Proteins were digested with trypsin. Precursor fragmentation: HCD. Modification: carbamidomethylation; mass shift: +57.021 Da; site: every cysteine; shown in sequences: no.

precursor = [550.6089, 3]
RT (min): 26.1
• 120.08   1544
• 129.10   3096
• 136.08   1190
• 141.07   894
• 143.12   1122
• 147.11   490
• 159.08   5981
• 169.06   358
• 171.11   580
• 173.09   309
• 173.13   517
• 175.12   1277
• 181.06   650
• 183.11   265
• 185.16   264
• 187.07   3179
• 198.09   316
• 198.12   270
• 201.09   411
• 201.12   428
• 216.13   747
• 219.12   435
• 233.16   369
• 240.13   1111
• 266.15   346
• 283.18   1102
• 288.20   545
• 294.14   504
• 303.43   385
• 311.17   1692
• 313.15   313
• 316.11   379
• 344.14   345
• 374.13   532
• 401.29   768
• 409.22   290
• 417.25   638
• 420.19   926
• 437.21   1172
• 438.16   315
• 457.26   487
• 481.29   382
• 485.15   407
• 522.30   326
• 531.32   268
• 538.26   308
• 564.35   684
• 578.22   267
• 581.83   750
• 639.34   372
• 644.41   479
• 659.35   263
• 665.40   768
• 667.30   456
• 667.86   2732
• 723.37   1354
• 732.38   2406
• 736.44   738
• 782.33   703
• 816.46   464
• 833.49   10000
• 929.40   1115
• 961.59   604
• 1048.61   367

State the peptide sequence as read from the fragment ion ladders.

The precursor ion (m/z 550.6089, charge 3+) has a neutral mass of 1648.805 Da.

y ladder, read from the C-terminal end, beginning with water plus a proton (19.018):
y1 175.12: +156.10 = R
y2 288.20: +113.08 = L/I
y3 401.29: +113.09 = L/I
y4 564.35: +163.06 = Y
y5 665.40: +101.05 = T
y6 736.44: +71.04 = A
y7 833.49: +97.05 = P
y8 961.59: +128.10 = K
y9 1048.61: +87.02 = S
Delta (MH+ - last y): 601.20 = unidentified residues

b ladder from the N-terminus, baseline proton = 1.007:
b? 187.07: +186.06 = maybe W, or A + D, or E + G; order not shown
b? 316.11: +129.04 = E

b 316.11 plus y 1048.61 differs from the neutral mass plus two protons by 286.10 = unidentified residues

Putting the steps together: <186.06>E<286.10>SKPATYLLR. This is not a full sequence. L is written for L/I.

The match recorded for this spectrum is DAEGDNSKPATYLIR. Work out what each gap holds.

The gap of 186.06 is DA, calculated 186.064.
The gap of 286.10 is GDN, calculated 286.091.
Calculated mass 1648.806 Da; observed 1648.805 Da.

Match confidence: very strong, 99%
Peak identities: 136.08 -> imm. Y | 159.08 -> a2 | 169.06 -> b2-H2O | 173.09 -> int(AT) | 175.12 -> y1 | 187.07 -> b2 | 198.12 -> int(SK-H2O) | 201.09 -> int(AE) | 216.13 -> int(SK) | 288.20 -> y2 | 316.11 -> b3 | 374.13 -> int(GDNS) | 401.29 -> y3 | 417.25 -> y7 2+ | 481.29 -> y8 2+ | 564.35 -> y4 | 581.83 -> y10 2+ | 639.34 -> y11 2+ | 659.35 -> y12-NH3 2+ | 665.40 -> y5 | 667.86 -> y12 2+ | 723.37 -> y13-H2O 2+ | 732.38 -> y13 2+ | 736.44 -> y6 | 816.46 -> y7-NH3 | 833.49 -> y7 | 961.59 -> y8 | 1048.61 -> y9